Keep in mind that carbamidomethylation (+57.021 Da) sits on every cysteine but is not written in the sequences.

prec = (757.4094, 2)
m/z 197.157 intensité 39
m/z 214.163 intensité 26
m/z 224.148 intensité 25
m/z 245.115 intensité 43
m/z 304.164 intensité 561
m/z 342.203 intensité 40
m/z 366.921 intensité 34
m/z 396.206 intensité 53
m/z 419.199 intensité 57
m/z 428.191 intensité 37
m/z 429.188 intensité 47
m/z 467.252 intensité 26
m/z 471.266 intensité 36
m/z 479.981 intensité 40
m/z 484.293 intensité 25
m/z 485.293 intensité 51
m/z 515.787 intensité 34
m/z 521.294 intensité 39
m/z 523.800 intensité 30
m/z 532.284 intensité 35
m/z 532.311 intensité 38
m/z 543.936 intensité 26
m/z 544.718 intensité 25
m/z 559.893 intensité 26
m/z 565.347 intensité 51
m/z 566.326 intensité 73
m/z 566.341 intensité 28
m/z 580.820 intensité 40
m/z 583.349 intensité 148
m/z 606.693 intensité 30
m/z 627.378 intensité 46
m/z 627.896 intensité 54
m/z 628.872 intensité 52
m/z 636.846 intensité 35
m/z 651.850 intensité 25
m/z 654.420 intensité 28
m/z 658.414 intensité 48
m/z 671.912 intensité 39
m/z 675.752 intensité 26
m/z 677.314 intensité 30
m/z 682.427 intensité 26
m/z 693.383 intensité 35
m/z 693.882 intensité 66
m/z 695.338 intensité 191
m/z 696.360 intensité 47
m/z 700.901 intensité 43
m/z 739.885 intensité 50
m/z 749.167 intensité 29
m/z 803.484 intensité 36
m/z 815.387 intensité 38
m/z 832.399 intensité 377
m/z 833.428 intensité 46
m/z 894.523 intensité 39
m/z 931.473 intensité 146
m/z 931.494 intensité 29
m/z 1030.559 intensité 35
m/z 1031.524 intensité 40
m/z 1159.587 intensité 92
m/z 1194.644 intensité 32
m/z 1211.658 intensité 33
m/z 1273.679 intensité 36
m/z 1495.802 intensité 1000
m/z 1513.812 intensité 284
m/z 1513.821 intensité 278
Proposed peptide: QIIEVVHYLDER
Conf.: 0.99
Modified residues: none | Mass error: +7.0 ppm | Share of listed intensity explained: 43% | Bonds covered: 9 of 11
Fragment assignments: 304.164 (y2), 342.203 (internal-IEV), 419.199 (y3), 467.252 (b4-NH3), 532.284 (y4), 565.347 (b5-H2O), 566.326 (b5-NH3), 583.349 (b5), 636.846 (y10++), 654.420 (a6), 682.427 (b6), 693.383 (y11++), 695.338 (y5), 815.387 (y6-NH3), 832.399 (y6), 931.473 (y7), 1159.587 (y9), 1513.812 (prec)

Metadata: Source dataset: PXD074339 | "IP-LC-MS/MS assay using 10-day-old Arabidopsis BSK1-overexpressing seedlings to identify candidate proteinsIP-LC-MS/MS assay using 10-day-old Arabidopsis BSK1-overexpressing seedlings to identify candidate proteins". Sample: Arabidopsis thaliana. The study seeks proteins that interact with the kinase BSK1 in Arabidopsis. Experimental condition: material: seedlings; time: 10 days; extract: anti-GFP immunoprecipitation. Proteolysis: trypsin. Fragmentation was carried out by CID, with timsTOF Pro as the instrument.